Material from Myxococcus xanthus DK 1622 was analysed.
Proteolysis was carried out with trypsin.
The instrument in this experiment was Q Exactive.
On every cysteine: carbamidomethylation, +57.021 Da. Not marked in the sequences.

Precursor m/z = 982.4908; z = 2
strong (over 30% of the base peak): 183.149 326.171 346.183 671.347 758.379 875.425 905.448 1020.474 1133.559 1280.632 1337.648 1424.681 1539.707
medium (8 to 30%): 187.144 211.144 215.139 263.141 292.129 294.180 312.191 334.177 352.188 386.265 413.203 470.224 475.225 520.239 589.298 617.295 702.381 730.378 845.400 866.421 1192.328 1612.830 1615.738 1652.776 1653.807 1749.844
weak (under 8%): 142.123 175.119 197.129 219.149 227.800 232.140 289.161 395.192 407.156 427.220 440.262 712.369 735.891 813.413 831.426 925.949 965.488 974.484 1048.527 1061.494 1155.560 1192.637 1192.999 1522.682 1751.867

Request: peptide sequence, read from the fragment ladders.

Neutral precursor mass: 1962.967 Da, from m/z 982.4908 at charge 2+.

Start at 19.018 (water plus a proton) and follow the y series from the C-terminus:
y1 175.119: +156.101 = R
y2 232.140: +57.021 = G
y3 289.161: +57.021 = G
y4 346.183: +57.022 = G
y5 475.225: +129.042 = E
y7 671.347: +196.122 = a gap, perhaps P + V
y8 758.379: +87.032 = S
y9 905.448: +147.069 = F
y10 1020.474: +115.026 = D
y11 1133.559: +113.085 = L/I
y12 1280.632: +147.073 = F
y13 1337.648: +57.016 = G
y14 1424.681: +87.033 = S
y15 1539.707: +115.026 = D
y16 1652.776: +113.069 = L/I
y17 1749.844: +97.068 = P
Mass difference, last y ion to MH+: 214.13 = a gap, perhaps L/I + T

Beginning at a proton (1.007), read the b ions from the N-terminus:
b2 215.139: +214.132 = a gap, perhaps L/I + T
b3 312.191: +97.052 = P
b 831.426: +519.235 = unidentified residues

Together the steps give <gap 214.132>PLDSGFLDFS<gap 196.122>EGGGR, with each open stretch written as its mass. I and L are not distinguished.

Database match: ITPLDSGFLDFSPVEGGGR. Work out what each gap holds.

214.132: IT, 214.132 by calculation
196.122: PV, 196.121 by calculation
The peptide's calculated mass is 1962.969 Da.

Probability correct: 0.99
Peak assignments: y1 175.119, internal PL-CO 183.149, a2 187.144, b2-H2O 197.129, internal PL 211.144, b2 215.139, y2 232.140, y3 289.161, internal SGF 292.129, b3-H2O 294.180, b3 312.191, internal PLD 326.171, y4 346.183, internal DSGF 407.156, internal PLDS 413.203, internal TPLD 427.220, internal PLDSG 470.224, y5 475.225, internal PLDSGF 617.295, y7 671.347, y8 758.379, b8-H2O 813.413, b8 831.426, y17-H2O(2+) 866.421, y17(2+) 875.425, y9 905.448, y18(2+) 925.949, y10 1020.474, y11 1133.559, y12 1280.632, y13 1337.648, y14 1424.681, y15-NH3 1522.682, y15 1539.707, y16 1652.776, y17 1749.844